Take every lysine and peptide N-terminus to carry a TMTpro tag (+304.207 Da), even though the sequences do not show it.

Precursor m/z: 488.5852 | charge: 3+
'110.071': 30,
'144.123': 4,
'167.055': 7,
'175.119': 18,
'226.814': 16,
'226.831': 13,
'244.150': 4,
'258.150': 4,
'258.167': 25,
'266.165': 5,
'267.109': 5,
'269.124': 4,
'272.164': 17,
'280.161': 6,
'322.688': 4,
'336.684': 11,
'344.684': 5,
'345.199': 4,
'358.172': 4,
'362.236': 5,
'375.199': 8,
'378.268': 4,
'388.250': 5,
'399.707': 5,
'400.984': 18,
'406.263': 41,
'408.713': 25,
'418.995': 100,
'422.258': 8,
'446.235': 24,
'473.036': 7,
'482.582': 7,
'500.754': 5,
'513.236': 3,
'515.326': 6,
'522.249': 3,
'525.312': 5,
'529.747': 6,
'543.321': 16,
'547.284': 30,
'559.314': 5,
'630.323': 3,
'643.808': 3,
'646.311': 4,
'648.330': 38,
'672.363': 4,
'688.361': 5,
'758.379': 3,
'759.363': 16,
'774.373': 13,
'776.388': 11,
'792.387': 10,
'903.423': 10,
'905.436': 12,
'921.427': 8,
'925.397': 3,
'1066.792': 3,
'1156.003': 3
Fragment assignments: nothing assigned
Best candidate: no reliable match
Measured neutral mass: 1462.734 Da

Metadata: Protease: trypsin. The measurements were made on Orbitrap Fusion Lumos.